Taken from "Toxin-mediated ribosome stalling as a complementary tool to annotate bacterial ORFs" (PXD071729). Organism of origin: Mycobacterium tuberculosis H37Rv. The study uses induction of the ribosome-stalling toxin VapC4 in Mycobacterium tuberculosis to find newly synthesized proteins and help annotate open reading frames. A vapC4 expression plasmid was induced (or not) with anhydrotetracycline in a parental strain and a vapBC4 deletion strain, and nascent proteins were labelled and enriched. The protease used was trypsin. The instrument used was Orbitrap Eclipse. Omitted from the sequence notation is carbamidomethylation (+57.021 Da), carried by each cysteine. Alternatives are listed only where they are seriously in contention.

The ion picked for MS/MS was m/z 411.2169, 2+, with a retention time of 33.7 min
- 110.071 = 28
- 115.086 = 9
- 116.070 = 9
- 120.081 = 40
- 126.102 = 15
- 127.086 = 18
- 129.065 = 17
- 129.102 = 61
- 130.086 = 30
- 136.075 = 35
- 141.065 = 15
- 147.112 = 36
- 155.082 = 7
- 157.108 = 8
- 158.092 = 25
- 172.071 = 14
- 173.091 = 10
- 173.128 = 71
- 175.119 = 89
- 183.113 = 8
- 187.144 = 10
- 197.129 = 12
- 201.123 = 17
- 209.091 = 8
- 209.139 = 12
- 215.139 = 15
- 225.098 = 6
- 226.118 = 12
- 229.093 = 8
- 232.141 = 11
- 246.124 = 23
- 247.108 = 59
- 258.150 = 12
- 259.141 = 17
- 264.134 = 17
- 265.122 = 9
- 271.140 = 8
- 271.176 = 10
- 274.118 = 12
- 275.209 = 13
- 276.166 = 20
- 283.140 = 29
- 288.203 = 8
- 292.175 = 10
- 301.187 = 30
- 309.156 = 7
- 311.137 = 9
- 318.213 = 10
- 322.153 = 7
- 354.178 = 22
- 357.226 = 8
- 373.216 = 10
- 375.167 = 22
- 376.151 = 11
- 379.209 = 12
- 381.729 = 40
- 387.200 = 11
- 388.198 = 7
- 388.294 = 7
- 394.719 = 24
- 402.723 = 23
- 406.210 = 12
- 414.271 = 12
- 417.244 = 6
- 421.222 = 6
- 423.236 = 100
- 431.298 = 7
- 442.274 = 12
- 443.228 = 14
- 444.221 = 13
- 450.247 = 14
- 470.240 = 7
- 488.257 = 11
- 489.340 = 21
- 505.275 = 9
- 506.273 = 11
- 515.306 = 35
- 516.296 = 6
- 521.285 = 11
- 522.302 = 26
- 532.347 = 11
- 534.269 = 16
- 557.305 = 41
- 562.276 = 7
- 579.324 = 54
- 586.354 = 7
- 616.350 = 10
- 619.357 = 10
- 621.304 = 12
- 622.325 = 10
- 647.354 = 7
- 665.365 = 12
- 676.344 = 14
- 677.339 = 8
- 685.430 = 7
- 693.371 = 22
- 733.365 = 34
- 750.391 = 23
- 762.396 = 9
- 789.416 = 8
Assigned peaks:
| m/z | ion |
|---|---|
| 423.236 | y3+ |
| 175.119 | y1+ |
| 579.324 | y5+ |
| 120.081 | imm F |
| 733.365 | y7-NH3+ |
| 522.302 | y4+ |
| 158.092 | y1-NH3+ |
| 750.391 | y7+ |
| 693.371 | y6+ |
| 276.166 | y2+ |
| 129.065 | b2+ |
| 259.141 | y2-NH3+ |
| 676.344 | y6-NH3+ |
| 406.210 | y3-NH3+ |
| 505.275 | y4-NH3+ |
| 229.093 | internal-GNG |
| 157.108 | y1-H2O+ |
| 271.140 | internal-NGV |
| 225.098 | b3-H2O+ |
What it could be:
- AGNGVFTR | 0.99
Mods: none
Matched intensity: 29%
Bond coverage: 7 of 7
Protein match: Putative glutamine amidotransferase Rv2859c (Rv2859c, O33341)
Location: 206-213
Measured neutral mass: 820.419 Da
Order not fixed by the main ion series: none